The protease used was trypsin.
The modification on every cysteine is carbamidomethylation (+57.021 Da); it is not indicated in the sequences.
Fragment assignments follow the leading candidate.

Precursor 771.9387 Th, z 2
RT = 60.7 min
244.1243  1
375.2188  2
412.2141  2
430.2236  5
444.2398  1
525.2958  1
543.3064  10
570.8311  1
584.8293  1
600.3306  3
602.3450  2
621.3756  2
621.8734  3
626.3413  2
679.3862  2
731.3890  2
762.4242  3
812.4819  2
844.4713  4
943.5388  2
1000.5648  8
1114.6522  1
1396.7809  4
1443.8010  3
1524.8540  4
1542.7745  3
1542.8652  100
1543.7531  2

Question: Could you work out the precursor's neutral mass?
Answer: Taking the proton mass 1.00728 off the m/z and then multiplying by 2 gives 1541.863 Da.

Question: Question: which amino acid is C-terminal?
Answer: The residue is lysine (K).

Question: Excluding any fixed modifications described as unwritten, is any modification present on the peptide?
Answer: None.

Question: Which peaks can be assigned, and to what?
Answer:
- 375.2188: y3 +LDK
- 602.3450: y5 +NL
- 731.3890: y6 +E
- 844.4713: y7 +I
- 943.5388: y8 +V
- 1000.5648: y9 +G
- 621.3756: y11++ +KL
- 1443.8010: y13 +SD
- 430.2236: b4
- 543.3064: b5 +L
- 600.3306: b6 +G
- 812.4819: b8 +VI
- 584.8293: b11++ +ENL
- 1396.7809: b13 +LD
- 244.1243: y2-H2O
- 412.2141: b4-H2O
- 525.2958: b5-H2O
- 1542.8652: p
- 444.2398: internal-SDKL
- 621.8734: y11++ M+1

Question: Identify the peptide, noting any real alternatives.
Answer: VSDKLGVIENLLDK
Conf.: 0.99

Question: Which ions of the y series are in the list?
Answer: y3, y5, y6, y7, y8, y9, y11 and y13.

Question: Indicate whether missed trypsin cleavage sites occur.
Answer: 1: after K4.

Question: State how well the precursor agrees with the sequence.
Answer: Theory gives m/z 771.9405; the error is then -2.3 ppm.